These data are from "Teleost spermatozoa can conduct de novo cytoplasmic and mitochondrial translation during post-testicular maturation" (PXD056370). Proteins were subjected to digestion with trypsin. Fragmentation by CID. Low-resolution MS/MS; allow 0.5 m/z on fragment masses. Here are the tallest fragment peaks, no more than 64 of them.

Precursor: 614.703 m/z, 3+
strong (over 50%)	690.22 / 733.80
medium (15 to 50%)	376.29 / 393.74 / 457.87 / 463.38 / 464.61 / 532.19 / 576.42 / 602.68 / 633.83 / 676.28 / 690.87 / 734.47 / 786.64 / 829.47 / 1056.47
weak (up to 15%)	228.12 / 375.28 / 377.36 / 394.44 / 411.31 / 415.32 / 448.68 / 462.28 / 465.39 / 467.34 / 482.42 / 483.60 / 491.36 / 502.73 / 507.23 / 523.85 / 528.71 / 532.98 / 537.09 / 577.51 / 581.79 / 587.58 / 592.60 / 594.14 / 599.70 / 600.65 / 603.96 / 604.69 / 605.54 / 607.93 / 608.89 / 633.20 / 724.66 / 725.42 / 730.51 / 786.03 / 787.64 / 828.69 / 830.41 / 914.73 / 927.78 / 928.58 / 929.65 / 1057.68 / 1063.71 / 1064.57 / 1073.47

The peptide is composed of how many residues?
Peptide length = 12 residues.

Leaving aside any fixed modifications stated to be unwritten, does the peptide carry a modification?
Yes, report a TMT 6/10/11-plex tag on the N-terminus and a TMT 6/10/11-plex tag on K12.

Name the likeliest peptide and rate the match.
[TMT6plex]-ELEEVVQPIISK[TMT6plex]
Estimated confidence: 0.99

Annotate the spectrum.
y(1) at 376.29; y(1)+i at 377.36; y(5)^2 at 393.74; y(6)^2 at 457.87; y(2) at 463.38; b(7)^2 at 528.71; y(3) at 576.42; b(9)^2 at 633.83; b(10)^2 at 690.22; b(11)^2 at 733.80; y(5) at 786.64; y(5)+i at 787.64; b(5) at 829.47; b(5)+i at 830.41; y(6) at 914.73; b(6) at 928.58; b(6)+i at 929.65; b(7) at 1056.47

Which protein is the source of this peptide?
Endoplasmic reticulum chaperone BIP (HSPA5, A0A671V0X6), residues 628 to 639.

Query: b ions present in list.
b5, b6, b7, b9, b10 and b11.

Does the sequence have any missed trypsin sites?
There are none.